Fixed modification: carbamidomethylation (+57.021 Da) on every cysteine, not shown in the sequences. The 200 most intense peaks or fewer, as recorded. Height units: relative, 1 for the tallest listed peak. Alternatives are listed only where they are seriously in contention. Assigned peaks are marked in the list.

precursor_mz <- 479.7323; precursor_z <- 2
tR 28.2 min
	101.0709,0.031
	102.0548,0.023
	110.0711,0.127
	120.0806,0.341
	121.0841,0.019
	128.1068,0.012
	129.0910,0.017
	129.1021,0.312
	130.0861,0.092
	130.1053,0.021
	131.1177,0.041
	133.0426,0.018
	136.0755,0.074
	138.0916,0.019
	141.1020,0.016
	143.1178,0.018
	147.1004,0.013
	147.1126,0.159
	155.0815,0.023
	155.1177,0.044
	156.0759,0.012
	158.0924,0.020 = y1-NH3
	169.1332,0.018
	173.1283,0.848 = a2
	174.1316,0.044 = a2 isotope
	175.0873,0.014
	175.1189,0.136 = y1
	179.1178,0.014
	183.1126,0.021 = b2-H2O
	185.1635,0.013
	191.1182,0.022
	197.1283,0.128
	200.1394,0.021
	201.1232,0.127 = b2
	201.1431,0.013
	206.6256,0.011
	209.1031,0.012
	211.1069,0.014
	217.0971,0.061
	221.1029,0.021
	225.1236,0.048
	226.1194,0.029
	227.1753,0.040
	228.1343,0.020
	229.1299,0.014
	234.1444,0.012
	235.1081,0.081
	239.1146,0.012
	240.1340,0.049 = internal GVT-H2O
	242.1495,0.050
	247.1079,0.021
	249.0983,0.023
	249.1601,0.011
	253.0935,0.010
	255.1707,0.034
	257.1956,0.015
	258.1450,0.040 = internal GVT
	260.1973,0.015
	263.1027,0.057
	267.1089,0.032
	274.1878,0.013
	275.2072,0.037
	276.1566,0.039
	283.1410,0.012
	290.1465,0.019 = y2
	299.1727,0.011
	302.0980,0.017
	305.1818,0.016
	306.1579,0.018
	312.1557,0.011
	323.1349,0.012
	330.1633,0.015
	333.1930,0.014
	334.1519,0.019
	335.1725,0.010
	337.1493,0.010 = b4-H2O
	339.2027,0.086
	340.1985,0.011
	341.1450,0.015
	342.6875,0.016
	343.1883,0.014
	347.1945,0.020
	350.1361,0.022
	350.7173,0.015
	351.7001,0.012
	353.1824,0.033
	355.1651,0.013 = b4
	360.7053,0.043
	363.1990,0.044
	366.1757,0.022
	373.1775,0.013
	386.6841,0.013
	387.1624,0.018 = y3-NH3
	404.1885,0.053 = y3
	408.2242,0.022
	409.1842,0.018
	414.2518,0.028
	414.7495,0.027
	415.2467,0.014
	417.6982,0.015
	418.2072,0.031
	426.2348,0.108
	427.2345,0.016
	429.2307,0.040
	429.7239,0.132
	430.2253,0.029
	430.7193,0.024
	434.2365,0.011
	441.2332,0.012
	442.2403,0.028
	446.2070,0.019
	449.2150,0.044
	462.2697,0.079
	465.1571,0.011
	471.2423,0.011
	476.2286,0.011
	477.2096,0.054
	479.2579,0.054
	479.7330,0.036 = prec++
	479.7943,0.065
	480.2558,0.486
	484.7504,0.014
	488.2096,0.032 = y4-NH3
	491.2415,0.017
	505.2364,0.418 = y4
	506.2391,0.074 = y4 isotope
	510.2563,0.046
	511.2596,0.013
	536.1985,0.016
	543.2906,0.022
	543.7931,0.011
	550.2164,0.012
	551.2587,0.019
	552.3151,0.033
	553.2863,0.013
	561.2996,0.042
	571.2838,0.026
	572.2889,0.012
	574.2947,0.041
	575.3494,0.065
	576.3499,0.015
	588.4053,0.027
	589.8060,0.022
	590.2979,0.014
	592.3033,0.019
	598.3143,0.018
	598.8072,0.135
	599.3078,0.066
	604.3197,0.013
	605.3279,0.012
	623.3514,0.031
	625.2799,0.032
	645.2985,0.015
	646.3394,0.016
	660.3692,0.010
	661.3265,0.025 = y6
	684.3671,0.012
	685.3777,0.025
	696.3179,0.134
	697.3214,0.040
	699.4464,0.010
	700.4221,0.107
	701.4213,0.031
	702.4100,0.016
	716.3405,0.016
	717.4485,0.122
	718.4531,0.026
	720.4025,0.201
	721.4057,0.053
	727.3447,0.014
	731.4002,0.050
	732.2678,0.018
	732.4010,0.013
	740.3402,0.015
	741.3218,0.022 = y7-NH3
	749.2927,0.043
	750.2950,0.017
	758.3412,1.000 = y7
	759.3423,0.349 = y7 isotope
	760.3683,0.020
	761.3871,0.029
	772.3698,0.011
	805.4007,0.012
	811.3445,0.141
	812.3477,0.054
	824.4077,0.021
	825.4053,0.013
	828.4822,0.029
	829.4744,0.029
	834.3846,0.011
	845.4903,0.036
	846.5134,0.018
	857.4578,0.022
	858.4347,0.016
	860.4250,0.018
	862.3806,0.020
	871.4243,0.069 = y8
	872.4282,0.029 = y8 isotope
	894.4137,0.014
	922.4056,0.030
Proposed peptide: SLD(-18.01)GVTNDR (prob. 90%)
Mods: dehydration on D3 | Monoisotopic mass: 957.4516 Da | Precursor error: -1.6 ppm | Explained intensity: 34% | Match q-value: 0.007 | Species: Homo sapiens | Precursor neutral mass: 957.450 Da

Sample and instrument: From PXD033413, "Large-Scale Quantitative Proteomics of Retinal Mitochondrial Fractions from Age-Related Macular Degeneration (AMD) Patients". The sample was obtained from Homo sapiens. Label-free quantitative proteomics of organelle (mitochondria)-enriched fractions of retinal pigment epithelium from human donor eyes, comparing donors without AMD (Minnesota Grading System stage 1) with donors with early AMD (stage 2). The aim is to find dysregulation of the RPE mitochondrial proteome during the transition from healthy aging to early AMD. Digestion protease: trypsin. Acquired on Orbitrap Fusion Lumos.